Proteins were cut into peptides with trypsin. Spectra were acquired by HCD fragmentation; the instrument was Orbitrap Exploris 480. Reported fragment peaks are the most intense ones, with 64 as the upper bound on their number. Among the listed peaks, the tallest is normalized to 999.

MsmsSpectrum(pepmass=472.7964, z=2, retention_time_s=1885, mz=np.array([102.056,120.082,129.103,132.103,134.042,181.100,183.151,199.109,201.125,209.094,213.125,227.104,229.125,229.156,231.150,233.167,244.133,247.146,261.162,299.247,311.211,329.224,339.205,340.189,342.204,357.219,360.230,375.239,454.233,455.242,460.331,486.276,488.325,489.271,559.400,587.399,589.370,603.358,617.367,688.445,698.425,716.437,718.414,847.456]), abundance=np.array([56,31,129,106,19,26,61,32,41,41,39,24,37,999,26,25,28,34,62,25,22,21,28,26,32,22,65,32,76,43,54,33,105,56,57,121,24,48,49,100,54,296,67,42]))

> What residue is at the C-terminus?
Leucine or isoleucine, written L/I.

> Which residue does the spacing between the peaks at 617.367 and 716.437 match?
Gap of 99.070 observed, consistent with residue mass 99.068 for valine (V).

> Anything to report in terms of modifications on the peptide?
No, nothing to report.

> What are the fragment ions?
| m/z | ion |
|---|---|
| 132.10 | y1 |
| 229.16 | y2 |
| 489.27 | b4 |
| 617.37 | b5 |
| 716.44 | b6 |
| 698.43 | b6-H2O |
| 102.06 | a1 |
| 201.13 | a2 |
| 589.37 | a5 |
| 688.45 | a6 |
| 233.17 | internal-FL-CO |
| 247.15 | internal-VF |
| 261.16 | internal-FL |
| 360.23 | internal-VFL |
| 488.33 | internal-VFLK |
| 120.08 | Imm-F |

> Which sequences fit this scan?
EVFLKVPL
Assignment confidence: high

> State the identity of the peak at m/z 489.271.
The signal at m/z 489.271 is annotated b4: the first 4 residues (EVFL), charge 1+.

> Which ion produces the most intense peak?
The identity of the m/z 229.156 peak is y2: the last 2 residues (PL), charge 1+.